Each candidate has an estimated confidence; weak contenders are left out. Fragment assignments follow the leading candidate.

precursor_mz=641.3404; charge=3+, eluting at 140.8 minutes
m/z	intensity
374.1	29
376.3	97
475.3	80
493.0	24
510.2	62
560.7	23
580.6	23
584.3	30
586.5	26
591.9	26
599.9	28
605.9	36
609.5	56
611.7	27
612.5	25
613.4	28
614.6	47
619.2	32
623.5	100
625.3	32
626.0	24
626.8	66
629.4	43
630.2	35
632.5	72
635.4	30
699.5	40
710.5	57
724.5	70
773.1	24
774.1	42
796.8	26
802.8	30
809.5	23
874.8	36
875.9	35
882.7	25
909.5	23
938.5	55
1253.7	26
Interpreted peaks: {"376.3": "y1+ +K[TMT6plex]", "475.3": "y2+ +V", "493.0": "y7++", "623.5": "b3+ +[TMT6plex]-DFM", "710.5": "b4+ +S", "809.5": "b5+ +V", "938.5": "b6+ +E", "1253.7": "b9+ +LSD", "724.5": "b11++ +GH", "774.1": "b12++ +V", "635.4": "p-H2O+++"}
Putative peptide: [TMT6plex]-DFMSVELSDGHVK[TMT6plex] [99%]
Modifications: a TMT 6/10/11-plex tag on the N-terminus and a TMT 6/10/11-plex tag on K13 | Formula: C79[13C]8H138N18[15N]2O26S | Theoretical neutral mass: 1921.0021 Da | Explained intensity: 37% | Bond coverage: 7 of 12 | Source protein: Laminin subunit alpha-2 (Lama2, Q60675) | Protein's organism: Mus musculus | Residues whose order the peaks leave open: D1-M3, L7-D9, G10-H11

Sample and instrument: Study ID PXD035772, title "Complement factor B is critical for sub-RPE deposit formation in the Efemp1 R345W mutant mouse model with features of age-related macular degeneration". Sample from Mus musculus. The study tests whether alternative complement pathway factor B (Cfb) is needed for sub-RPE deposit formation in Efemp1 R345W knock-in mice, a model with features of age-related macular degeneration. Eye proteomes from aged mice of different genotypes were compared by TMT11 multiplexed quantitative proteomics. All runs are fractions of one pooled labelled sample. Enzyme used for proteolysis: trypsin. Acquisition details: instrument Orbitrap Fusion Lumos, fragmentation CID. Fragments were measured at unit resolution, so match them within 0.5 m/z.